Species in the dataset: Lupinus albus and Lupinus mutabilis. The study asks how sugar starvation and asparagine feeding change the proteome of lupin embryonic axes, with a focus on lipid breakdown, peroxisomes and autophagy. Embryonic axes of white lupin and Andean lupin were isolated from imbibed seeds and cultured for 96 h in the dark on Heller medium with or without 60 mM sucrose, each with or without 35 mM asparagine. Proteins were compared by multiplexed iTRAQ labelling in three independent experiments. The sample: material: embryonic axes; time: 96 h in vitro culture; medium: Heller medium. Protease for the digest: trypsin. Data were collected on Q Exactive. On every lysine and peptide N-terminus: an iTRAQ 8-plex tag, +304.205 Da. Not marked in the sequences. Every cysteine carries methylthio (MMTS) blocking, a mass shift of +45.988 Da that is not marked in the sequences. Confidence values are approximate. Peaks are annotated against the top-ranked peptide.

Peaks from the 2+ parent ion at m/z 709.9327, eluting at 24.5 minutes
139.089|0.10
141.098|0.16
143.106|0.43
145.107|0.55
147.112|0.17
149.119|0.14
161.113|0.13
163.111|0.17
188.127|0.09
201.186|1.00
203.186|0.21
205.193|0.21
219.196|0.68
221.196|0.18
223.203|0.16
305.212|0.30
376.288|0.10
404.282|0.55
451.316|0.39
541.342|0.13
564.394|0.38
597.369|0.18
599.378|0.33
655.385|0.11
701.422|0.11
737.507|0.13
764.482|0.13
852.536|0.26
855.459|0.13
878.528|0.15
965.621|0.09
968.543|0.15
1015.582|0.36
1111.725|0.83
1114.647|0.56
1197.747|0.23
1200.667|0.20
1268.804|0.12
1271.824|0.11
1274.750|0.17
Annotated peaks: 451.316 -> y1, 564.394 -> y2, 764.482 -> y4, 878.528 -> y5, 1015.582 -> y6, 404.282 -> b1, 541.342 -> b2, 655.385 -> b3, 855.459 -> b5, 968.543 -> b6, 376.288 -> a1, 701.422 -> parent-NH3++, 305.212 -> cleaved tag
Candidate peptides:
* VHNAELK: near certain
Chemical formula: C49[13C]14H107N17[15N]2O17
Calculated monoisotopic mass: 1417.8503 Da
Bond coverage: 5 of 6
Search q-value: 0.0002
Observed mass: 1417.851 Da
Residues the ladder does not order: A4-E5